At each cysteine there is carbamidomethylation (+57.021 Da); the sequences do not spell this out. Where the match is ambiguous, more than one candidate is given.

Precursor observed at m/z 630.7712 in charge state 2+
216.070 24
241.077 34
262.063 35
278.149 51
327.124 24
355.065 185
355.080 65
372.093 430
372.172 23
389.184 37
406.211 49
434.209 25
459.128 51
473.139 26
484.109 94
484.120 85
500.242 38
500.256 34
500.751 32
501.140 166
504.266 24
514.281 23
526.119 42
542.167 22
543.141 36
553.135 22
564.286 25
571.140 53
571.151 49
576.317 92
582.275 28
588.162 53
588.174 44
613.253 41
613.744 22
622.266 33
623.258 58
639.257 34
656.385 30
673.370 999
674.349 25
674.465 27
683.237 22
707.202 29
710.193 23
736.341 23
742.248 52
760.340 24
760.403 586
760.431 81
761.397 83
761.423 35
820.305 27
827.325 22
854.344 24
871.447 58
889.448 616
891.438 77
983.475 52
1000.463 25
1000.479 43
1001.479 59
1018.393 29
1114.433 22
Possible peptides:
1. Y[+79.9663]QESPGIQMK (0.99)
Modifications: phosphorylation on Y1
Elemental formula: C51H82N13O20PS
Precursor error: +1.7 ppm
Share of listed intensity explained: 70%
Bond coverage: 8 of 9
Protein match: Probable ATP-dependent RNA helicase DDX20 (DDX20, Q9UHI6)
Neutral mass: 1259.528 Da
Assigned peaks: 278.149 [y2], 406.211 [y3], 576.317 [y5], 673.370 [y6], 760.403 [y7], 889.448 [y8], 372.093 [b2], 501.140 [b3], 588.174 [b4], 742.248 [b6], 1114.433 [b9], 389.184 [y3-17], 871.447 [y8-18], 1000.479 [y9-17], 500.256 [y9-18^2], 500.751 [y9-17^2], 355.065 [b2-17], 484.109 [b3-17], 571.140 [b4-17], 473.139 [a3], 622.266 [precursor-17^2]

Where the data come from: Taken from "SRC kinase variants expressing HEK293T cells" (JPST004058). The biological source of the sample is Homo sapiens. Proteolysis was carried out with trypsin.